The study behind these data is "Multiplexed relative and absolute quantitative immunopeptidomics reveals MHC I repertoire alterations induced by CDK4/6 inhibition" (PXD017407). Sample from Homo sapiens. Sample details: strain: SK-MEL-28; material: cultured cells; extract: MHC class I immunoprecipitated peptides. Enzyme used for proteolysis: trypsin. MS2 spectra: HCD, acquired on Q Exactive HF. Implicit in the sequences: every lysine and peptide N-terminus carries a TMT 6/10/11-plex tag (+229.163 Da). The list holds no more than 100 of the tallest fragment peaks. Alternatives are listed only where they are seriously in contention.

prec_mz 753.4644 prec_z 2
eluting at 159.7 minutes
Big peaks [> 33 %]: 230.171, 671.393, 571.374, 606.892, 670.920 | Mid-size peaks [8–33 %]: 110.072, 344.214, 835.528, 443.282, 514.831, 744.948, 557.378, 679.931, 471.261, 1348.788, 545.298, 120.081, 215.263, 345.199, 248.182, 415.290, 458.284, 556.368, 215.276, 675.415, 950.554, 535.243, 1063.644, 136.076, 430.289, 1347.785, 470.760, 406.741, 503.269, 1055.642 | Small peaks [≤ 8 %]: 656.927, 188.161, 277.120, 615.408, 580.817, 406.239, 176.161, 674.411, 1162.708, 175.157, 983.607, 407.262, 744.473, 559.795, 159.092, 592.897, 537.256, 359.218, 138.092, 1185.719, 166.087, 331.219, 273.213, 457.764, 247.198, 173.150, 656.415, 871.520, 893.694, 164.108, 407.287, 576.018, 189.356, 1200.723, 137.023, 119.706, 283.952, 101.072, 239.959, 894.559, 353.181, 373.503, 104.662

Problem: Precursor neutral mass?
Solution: With 1.00728 as the proton mass, (m/z − 1.00728) × 2 = 1504.914 Da.

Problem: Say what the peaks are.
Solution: 101.072 (imm Q) | 120.081 (imm F) | 166.087 (y1) | 230.171 (tag ion) | 277.120 (y2-NH3) | 344.214 (b1) | 415.290 (a2) | 443.282 (b2) | 514.831 (b5++) | 556.368 (b3) | 571.374 (b6++) | 606.892 (b7++) | 670.920 (b8++) | 671.393 (b4) | 744.948 (prec-NH3++) | 835.528 (y5) | 950.554 (y6) | 1063.644 (y7) | 1162.708 (y8)

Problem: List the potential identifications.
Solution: NVIDKLAQF (99%)

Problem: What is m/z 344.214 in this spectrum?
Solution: mz=344.214; ion=b1; description=the first residue (N), charge 1+

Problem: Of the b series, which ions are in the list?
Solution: b1, b2, b3, b4, b5, b6, b7 and b8.

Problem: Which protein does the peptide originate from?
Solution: Calcium homeostasis endoplasmic reticulum protein (CHERP, Q8IWX8), residues 14 to 22.